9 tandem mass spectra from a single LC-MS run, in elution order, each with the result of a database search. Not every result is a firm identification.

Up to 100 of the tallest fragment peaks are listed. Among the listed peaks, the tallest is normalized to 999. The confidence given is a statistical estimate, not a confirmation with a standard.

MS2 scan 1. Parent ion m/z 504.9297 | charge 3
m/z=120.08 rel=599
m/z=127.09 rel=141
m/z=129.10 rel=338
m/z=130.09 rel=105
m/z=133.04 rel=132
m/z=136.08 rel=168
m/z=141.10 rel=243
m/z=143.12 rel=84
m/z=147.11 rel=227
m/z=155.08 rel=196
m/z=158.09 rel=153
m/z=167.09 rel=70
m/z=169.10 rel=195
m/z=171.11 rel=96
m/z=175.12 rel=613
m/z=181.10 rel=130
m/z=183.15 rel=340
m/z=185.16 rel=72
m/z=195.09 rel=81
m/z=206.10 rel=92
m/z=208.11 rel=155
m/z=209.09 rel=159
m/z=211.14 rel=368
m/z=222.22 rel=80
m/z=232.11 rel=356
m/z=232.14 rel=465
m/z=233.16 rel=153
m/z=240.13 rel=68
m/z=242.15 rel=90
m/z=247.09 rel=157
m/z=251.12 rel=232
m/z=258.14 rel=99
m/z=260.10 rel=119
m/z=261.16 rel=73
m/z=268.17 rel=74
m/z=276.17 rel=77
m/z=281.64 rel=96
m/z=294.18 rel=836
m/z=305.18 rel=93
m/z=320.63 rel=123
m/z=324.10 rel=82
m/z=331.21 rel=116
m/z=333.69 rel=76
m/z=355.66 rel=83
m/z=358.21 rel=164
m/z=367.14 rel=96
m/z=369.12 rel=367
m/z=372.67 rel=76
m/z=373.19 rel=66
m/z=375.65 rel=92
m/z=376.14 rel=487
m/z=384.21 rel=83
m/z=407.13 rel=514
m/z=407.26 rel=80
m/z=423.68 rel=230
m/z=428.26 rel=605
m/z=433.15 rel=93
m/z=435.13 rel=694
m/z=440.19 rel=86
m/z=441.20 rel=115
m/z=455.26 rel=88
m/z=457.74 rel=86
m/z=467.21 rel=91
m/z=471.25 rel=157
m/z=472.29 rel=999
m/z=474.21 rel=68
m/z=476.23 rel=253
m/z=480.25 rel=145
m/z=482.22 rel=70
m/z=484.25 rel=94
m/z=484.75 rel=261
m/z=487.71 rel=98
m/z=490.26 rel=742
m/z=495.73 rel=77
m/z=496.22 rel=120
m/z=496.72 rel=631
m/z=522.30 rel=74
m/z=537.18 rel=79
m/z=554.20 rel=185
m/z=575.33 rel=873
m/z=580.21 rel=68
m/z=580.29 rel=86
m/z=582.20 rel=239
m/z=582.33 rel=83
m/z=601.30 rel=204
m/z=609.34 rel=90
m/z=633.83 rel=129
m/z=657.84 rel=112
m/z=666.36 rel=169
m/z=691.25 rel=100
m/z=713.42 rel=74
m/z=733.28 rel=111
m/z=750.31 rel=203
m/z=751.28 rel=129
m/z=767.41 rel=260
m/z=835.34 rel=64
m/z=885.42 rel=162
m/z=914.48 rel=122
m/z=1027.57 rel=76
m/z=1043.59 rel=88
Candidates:
1) QPC[+57.0215]VLFTGHPSLR via the M+1 peak, probability 99%
Assignments:
- imm(F), 120.08
- imm(C(cam)), 133.04
- y1-17, 158.09
- y1, 175.12
- b2-18, 208.11
- b2-17, 209.09
- y5^2+, 305.18
- y6^2+, 333.69
- y3-17, 358.21
- b3-17, 369.12
- C[+57.0215]VL internal, 373.19
- y7^2+, 384.21
- y4-17, 455.26
- y8^2+, 457.74
- b4-18, 467.21
- y4, 472.29
- b5-18, 580.29
- y5, 609.34
- y6, 666.36
- y7, 767.41
- b8-18, 885.42
- y8, 914.48
- y9, 1027.57

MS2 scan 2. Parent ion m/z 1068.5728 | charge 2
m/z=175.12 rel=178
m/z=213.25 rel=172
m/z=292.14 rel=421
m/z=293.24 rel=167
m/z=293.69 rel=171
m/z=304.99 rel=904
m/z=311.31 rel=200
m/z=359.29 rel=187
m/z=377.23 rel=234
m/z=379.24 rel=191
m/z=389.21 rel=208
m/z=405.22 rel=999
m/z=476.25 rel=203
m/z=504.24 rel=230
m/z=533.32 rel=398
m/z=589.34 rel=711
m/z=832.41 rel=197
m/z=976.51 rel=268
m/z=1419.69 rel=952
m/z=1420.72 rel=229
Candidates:
1) ALPGHLKPFETLLSQN[+0.9840]QGGK, probability 90%
Assignments:
- PGH internal, 292.14
- HLK internal, 379.24
- y4, 389.21
- LPGH internal, 405.22
- b5, 476.25
- y5, 504.24
- PGHLK internal, 533.32
- b6, 589.34
- y8, 832.41
- y18^2+, 976.51
- y13, 1419.69

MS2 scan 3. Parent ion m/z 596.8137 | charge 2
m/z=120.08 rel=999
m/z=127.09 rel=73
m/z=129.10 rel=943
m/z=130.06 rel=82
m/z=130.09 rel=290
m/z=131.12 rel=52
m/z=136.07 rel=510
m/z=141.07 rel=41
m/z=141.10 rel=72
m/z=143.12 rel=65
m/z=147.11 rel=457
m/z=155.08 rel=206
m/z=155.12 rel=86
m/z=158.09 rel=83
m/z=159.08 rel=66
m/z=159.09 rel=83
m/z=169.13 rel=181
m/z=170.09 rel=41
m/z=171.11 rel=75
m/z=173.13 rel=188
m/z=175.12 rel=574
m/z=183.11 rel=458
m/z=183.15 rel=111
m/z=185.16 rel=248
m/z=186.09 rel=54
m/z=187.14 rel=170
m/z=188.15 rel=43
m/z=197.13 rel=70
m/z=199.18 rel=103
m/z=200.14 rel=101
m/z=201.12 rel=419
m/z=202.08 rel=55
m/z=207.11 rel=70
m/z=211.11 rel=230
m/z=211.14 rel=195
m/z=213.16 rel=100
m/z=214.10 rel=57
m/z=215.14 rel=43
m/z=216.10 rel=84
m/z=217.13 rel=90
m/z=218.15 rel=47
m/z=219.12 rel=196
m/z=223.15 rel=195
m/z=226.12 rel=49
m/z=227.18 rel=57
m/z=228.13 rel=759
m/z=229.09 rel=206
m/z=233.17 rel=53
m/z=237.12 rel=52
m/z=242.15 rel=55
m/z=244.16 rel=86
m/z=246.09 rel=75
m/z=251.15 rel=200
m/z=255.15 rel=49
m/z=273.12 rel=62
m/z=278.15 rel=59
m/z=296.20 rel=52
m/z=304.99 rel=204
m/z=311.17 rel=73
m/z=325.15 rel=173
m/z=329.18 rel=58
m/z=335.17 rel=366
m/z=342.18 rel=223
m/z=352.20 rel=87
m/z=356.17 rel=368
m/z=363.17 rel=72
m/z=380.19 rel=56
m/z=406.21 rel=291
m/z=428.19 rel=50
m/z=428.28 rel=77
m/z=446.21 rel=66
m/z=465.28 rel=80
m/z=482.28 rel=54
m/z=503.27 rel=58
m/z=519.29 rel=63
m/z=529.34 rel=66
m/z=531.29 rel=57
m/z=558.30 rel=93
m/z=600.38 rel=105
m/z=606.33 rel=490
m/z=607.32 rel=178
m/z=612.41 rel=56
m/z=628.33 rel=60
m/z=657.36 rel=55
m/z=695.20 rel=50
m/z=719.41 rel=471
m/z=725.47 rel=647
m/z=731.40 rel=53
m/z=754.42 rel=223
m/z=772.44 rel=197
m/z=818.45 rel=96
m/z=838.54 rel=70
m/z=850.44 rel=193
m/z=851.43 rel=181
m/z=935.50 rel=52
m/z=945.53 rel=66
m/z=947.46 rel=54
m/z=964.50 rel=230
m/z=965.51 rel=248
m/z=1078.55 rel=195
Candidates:
1) LNNMLSLAGMK via the M+1 peak, probability 99%
Assignments:
- y1-18, 129.10
- y1-17, 130.09
- y1, 147.11
- a2, 200.14
- b2-17, 211.11
- b2, 228.13
- LAG internal, 242.15
- y2, 278.15
- b3-17, 325.15
- SLAG internal, 329.18
- y3, 335.17
- b3, 342.18
- y4, 406.21
- NMLS internal, 446.21
- y5, 519.29
- y6, 606.33
- y7, 719.41
- y8, 850.44
- y9-17, 947.46
- y9, 964.50
- y9 M+1, 965.51
- y10, 1078.55

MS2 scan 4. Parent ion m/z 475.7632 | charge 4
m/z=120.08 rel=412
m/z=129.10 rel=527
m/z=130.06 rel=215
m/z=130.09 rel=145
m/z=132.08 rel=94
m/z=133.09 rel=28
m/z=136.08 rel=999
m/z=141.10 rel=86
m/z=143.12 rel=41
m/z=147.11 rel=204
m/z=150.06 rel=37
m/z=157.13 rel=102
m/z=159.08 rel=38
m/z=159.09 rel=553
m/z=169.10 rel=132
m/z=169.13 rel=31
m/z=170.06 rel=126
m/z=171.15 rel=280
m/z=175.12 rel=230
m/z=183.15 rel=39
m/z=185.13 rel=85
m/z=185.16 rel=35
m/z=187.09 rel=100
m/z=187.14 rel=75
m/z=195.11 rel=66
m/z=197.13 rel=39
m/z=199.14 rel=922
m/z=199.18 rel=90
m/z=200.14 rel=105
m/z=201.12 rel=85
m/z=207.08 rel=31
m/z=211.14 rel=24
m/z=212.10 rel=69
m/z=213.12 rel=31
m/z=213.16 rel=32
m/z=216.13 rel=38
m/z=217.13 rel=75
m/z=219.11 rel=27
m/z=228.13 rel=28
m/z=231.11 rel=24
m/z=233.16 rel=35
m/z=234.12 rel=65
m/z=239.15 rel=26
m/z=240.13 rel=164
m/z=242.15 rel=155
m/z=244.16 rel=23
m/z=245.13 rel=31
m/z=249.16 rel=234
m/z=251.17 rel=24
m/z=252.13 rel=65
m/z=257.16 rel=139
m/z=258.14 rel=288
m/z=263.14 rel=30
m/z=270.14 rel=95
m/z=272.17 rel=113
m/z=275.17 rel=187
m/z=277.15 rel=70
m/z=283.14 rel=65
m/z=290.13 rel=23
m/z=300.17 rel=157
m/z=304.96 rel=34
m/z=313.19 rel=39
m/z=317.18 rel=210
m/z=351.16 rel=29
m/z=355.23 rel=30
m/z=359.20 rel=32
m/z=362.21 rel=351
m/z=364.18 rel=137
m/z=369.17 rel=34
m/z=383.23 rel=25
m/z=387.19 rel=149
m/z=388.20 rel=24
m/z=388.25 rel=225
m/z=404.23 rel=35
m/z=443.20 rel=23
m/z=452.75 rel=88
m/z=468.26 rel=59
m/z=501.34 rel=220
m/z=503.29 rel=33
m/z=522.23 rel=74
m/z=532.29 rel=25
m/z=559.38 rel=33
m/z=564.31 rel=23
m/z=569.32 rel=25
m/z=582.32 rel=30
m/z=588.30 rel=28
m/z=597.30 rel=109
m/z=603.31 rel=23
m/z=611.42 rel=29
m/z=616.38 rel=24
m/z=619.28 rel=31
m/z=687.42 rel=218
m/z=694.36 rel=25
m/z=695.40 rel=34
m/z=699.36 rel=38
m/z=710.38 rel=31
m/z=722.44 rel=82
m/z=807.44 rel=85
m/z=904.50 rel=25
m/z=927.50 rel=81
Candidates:
1) KEEPSKPATLMWLIQK via the M+1 peak, probability 99%
Assignments:
- y1-18, 129.10
- y1-17, 130.09
- y1, 147.11
- imm(W), 159.09
- b2-18, 240.13
- y4^2+, 251.17
- PAT-18 internal, 252.13
- y2-18, 257.16
- b2, 258.14
- PAT internal, 270.14
- y2, 275.17
- PSK internal, 313.19
- b3-18, 369.17
- PATL internal, 383.23
- b3, 387.19
- y3, 388.25
- y4, 501.34
- b10-18^2+, 532.29
- PSKPAT internal, 582.32
- y5, 687.42
- b6, 699.36

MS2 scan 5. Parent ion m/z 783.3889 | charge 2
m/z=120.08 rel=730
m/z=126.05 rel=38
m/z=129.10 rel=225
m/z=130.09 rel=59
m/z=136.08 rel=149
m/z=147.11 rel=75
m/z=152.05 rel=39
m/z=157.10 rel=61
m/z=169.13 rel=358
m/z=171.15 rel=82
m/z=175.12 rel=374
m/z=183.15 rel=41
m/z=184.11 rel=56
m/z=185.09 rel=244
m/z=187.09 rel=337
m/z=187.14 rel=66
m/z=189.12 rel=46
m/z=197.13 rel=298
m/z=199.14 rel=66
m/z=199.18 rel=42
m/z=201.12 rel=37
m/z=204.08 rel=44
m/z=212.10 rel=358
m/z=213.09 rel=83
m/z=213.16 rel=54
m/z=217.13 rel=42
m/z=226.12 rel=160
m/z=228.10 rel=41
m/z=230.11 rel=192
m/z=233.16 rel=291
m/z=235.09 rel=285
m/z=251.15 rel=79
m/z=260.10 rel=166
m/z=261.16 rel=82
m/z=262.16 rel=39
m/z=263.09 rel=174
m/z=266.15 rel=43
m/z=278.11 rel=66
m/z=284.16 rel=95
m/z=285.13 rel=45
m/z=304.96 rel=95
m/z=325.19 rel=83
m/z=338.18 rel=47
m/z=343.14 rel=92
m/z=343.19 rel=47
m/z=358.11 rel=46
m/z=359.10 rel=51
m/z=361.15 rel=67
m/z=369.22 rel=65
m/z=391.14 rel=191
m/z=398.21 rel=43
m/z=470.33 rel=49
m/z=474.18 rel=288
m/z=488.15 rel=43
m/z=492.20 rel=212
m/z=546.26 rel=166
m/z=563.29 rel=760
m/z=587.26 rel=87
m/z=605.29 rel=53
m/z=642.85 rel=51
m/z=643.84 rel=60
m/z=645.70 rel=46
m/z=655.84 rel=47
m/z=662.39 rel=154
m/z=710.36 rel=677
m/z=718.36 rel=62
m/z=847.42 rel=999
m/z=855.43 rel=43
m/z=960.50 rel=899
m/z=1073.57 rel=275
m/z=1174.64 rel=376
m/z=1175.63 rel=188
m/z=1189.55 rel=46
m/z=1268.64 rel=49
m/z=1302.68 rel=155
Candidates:
1) MMQTILHFPQYR via the M+1 peak, probability 99%
Assignments:
- imm(F), 120.08
- imm(Y), 136.08
- y1, 175.12
- QT-18 internal, 212.10
- PQ internal, 226.12
- QT internal, 230.11
- a2, 235.09
- LH internal, 251.15
- MQ internal, 260.10
- b2, 263.09
- HF internal, 285.13
- y2, 338.18
- MQT-18 internal, 343.14
- MQT internal, 361.15
- b3, 391.14
- LHF internal, 398.21
- b4-18, 474.18
- b4, 492.20
- y4-17, 546.26
- y4, 563.29
- b5-18, 587.26
- y10-18^2+, 642.85
- y5, 710.36
- b6, 718.36
- y6, 847.42
- y7, 960.50
- y8, 1073.57
- y9, 1174.64
- y10, 1302.68

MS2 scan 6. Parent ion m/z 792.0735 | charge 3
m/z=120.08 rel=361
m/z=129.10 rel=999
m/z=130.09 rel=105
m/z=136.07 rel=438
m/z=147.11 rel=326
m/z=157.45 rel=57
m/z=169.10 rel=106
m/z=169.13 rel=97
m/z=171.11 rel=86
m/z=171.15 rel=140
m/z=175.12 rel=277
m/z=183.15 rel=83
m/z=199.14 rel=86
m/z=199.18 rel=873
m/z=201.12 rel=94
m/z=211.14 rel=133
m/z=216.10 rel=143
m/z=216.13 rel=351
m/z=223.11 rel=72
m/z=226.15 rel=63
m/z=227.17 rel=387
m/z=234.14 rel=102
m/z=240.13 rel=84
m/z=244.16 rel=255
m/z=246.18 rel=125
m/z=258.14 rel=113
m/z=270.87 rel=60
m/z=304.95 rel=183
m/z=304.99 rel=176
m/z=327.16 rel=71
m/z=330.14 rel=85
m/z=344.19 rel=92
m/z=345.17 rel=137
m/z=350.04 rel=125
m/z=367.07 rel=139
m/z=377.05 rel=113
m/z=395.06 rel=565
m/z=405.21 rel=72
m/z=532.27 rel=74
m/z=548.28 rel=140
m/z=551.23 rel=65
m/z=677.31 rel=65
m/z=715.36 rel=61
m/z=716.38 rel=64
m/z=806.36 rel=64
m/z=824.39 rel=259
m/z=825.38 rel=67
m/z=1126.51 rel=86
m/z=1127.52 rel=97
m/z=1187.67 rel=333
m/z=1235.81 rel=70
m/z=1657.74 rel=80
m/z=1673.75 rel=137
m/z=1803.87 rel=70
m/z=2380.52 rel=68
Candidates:
1) LLSGLSKPVTSYSNTFEWQSK via the M+2 peak, probability 90%
Assignments:
- imm(F), 120.08
- y1-18, 129.10
- y1-17, 130.09
- imm(Y), 136.07
- y1, 147.11
- GL internal, 171.11
- a2, 199.18
- LS internal, 201.12
- NT internal, 216.10
- y2-18, 216.13
- KP internal, 226.15
- b2, 227.17
- y2, 234.14
- LSG-18 internal, 240.13
- LSG internal, 258.14
- y3-18, 344.19
- y3-17, 345.17
- y4, 548.28
- y5, 677.31
- y6, 824.39
- y9, 1126.51
- y9 M+1, 1127.52
- y14, 1673.75

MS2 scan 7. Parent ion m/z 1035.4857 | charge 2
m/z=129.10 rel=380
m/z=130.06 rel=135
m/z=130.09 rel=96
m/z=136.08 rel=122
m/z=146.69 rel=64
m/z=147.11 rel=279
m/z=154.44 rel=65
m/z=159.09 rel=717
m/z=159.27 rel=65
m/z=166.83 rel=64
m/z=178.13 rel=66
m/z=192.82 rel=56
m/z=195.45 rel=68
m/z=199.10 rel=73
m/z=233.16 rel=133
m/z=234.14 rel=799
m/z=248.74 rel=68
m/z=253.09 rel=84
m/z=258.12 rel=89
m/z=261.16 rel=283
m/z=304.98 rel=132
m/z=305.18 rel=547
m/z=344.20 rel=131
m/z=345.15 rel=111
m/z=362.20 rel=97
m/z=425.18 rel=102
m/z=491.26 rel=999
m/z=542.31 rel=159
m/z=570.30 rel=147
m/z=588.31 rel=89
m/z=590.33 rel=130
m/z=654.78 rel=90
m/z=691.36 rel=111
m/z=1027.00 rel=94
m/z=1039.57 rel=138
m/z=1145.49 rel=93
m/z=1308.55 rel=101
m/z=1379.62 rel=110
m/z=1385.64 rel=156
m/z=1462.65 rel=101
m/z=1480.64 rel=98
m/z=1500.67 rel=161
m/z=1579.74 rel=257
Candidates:
1) LFTAHN[+0.9840]NMTNYATVWASK, probability 95%
Assignments:
- y1-18, 129.10
- y1-17, 130.09
- imm(Y), 136.08
- y1, 147.11
- imm(W), 159.09
- a2, 233.16
- y2, 234.14
- HN[+0.9840] internal, 253.09
- WA internal, 258.12
- b2, 261.16
- y3, 305.18
- b3-18, 344.20
- WAS internal, 345.15
- b3, 362.20
- TAHN[+0.9840] internal, 425.18
- y4, 491.26
- b5, 570.30
- y5, 590.33
- b11^2+, 654.78
- b10, 1145.49
- b11, 1308.55
- y12, 1385.64
- b13-18, 1462.65
- b13, 1480.64
- y13, 1500.67

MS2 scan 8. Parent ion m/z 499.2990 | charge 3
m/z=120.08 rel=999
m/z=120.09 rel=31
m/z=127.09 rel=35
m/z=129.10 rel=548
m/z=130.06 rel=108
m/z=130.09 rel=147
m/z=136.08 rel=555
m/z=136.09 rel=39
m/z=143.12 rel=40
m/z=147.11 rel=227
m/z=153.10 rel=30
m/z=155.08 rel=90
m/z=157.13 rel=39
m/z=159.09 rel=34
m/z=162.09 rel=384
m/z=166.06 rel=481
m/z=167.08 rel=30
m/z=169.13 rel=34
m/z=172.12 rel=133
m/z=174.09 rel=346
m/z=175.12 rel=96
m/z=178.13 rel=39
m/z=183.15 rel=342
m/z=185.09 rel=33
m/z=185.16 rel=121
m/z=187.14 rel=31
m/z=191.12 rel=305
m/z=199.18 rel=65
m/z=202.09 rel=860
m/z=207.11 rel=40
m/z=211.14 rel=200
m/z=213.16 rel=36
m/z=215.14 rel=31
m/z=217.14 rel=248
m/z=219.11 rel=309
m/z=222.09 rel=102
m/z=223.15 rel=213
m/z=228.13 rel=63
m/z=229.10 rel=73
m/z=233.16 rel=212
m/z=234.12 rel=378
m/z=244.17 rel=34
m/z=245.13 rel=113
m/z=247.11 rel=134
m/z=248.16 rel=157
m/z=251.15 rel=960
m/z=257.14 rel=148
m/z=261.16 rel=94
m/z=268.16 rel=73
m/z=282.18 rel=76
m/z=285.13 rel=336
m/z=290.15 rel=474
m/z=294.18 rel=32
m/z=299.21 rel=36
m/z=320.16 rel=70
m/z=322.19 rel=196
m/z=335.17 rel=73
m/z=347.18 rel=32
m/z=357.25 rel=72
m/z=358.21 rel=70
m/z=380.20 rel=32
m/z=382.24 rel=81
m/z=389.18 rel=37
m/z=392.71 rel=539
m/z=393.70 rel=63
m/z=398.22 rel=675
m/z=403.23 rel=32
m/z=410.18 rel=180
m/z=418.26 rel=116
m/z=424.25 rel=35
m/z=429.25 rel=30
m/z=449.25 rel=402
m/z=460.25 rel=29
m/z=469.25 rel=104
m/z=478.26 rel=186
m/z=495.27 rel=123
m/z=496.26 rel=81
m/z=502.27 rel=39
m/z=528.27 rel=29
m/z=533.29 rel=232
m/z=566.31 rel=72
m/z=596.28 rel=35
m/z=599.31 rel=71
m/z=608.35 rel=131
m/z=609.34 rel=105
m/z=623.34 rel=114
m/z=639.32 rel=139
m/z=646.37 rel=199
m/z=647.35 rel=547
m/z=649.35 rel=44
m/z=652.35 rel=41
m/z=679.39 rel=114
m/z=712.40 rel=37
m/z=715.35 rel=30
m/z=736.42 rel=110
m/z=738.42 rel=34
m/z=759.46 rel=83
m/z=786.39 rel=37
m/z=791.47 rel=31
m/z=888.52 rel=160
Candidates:
1) IKPLGPMLLN[+0.9840]GLTK, probability 80%
Assignments:
- y1-18, 129.10
- y1-17, 130.09
- y1, 147.11
- y2, 248.16
- y4, 418.26
- y5, 533.29
- y6, 646.37
- y7, 759.46

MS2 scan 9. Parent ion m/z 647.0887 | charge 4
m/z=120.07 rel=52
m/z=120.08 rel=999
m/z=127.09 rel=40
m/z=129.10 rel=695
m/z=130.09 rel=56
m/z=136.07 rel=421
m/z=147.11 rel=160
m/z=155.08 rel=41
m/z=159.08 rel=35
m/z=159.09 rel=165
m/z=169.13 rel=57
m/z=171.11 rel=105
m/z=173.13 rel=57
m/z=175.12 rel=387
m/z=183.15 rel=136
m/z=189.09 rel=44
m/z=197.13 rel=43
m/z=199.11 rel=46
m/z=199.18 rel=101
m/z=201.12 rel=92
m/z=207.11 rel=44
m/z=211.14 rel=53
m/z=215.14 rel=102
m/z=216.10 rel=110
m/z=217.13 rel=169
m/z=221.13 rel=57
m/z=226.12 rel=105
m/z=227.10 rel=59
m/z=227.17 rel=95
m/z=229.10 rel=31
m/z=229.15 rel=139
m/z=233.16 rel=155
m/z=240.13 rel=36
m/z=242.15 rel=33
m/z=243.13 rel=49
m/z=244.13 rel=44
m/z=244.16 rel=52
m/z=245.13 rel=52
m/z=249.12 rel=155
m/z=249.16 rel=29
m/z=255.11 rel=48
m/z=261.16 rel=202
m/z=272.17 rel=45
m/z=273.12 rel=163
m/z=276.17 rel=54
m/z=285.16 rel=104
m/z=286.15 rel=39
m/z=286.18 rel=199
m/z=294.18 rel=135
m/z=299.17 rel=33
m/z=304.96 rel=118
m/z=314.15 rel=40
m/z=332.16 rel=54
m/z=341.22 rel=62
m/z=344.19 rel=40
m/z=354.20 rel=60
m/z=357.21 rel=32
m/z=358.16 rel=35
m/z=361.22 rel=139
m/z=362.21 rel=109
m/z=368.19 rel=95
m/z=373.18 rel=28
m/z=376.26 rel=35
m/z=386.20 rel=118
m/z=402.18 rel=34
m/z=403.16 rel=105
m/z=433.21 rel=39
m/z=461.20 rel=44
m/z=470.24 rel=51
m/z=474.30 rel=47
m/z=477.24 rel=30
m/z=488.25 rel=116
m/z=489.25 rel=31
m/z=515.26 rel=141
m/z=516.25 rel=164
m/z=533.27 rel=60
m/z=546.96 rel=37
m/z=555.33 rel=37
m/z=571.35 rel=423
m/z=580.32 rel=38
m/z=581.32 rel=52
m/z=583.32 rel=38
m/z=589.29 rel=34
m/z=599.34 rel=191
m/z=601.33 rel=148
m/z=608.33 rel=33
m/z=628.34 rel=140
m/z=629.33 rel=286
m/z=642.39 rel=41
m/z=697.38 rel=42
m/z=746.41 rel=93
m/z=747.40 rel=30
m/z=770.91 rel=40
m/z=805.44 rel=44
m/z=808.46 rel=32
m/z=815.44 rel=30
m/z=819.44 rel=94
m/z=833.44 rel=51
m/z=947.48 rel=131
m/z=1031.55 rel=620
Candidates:
1) KDLELFSNPFSFKPEYAPISVR via the M+1 peak, probability 99%
Assignments:
- imm(F), 120.08
- imm(Y), 136.07
- y1, 175.12
- b2-18, 226.12
- b2-17, 227.10
- b2, 244.13
- y5^2+, 286.18
- PFS-18 internal, 314.15
- PFS internal, 332.16
- y3-17, 344.19
- b3, 357.21
- DLE internal, 358.16
- y3, 361.22
- PEYA internal, 461.20
- y4, 474.30
- y5, 571.35
- y10^2+, 580.32
- b5-18, 581.32
- b5, 599.34
- y6, 642.39
- y12^2+, 697.38
- b6, 746.41
- y13^2+, 770.91
- a7, 805.44
- y14^2+, 819.44
- b7, 833.44
- b8, 947.48
- y9, 1031.55

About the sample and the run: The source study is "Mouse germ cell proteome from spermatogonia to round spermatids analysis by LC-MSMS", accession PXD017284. The sample was prepared from Mus musculus. Experimental condition: material: male germ cells; fraction: fraction 5. Proteins were digested with trypsin. Instrument: Q Exactive HF; fragmentation: HCD.